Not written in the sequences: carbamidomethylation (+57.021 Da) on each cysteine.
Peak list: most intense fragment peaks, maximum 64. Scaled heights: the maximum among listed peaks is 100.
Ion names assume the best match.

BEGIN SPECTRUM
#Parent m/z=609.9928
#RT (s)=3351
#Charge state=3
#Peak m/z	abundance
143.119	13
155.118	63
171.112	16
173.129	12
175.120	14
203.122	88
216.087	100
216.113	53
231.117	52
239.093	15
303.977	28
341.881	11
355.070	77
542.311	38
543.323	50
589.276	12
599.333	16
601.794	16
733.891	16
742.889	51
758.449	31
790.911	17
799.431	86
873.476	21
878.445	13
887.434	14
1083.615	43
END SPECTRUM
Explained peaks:
  175.120 y1
  543.323 y5
  758.449 y7
  873.476 y8
  1083.615 y10
  542.311 y10++
  599.333 y11++
  742.889 y14++
  799.431 y15++
  231.117 b2
  733.891 y14-H2O++
  790.911 y15-NH3++
  203.122 a2
  143.119 int LG-CO
  171.112 int LG
ID: VMLGETNPIDSKPGTIR
Confidence in the match: very strong
Alternatives: none
Mods: none; Elemental formula: C78H134N22O26S; Monoisotopic mass: 1826.9560 Da; Share of listed intensity explained: 57%; Cleavages seen: 8 of 16; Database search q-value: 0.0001; Source protein: NME/NM23 nucleoside diphosphate kinase 2a isoform X1 (nme2a, A0A8M9QIK4); Position in protein: 115-131; Taxon: Danio rerio; Neutral mass: 1826.957 Da; Stretches of unproven order: V1-M2, G4-T6, P8-I9, S11-K12, P13-I16

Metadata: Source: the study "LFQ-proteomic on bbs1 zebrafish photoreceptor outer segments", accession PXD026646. Taxon: Danio rerio. The sample was digested using trypsin. Fragmentation by HCD; spectra measured on Q Exactive HF.